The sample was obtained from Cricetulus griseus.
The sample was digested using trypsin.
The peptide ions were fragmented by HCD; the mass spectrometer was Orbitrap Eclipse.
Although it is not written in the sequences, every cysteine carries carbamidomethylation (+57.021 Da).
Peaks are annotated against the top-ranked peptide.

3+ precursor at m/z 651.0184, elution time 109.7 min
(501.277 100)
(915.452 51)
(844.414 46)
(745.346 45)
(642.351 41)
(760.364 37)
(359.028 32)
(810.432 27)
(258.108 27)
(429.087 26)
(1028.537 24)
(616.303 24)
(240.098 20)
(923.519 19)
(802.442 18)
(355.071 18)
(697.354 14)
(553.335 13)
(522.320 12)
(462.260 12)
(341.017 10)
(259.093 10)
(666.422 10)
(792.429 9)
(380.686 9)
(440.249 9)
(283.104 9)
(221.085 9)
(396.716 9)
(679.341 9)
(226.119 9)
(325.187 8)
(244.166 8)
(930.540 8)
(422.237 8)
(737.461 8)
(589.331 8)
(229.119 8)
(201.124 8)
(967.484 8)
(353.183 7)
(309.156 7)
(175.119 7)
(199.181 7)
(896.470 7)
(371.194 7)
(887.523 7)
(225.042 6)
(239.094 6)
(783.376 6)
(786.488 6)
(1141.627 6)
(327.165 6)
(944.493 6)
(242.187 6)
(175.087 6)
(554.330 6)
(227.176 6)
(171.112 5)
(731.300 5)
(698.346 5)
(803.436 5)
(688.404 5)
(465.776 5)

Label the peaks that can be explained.
171.112: internal AV | 175.119: y1 | 199.181: internal LL-CO | 201.124: internal VE-CO | 226.119: internal PQ | 227.176: internal LL | 229.119: internal VE | 240.098: b2-H2O | 258.108: b2 | 309.156: internal PQT-H2O | 327.165: internal PQT | 353.183: b3-H2O | 371.194: b3 | 440.249: internal PAGTL | 501.277: y4 | 553.335: internal PAGTLL | 616.303: y5 | 679.341: b7-H2O | 697.354: b7 | 745.346: y6 | 792.429: b8-H2O | 810.432: b8 | 844.414: y7 | 915.452: y8 | 923.519: b9 | 1028.537: y9 | 1141.627: y10

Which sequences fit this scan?
EQIPAGTLLLAVEDPQTR [secure]

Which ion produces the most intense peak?
That peak, m/z 501.277, is y4: the last 4 residues (PQTR), charge 1+.

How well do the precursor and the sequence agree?
The computed m/z is 651.0213; the error is therefore -4.5 ppm.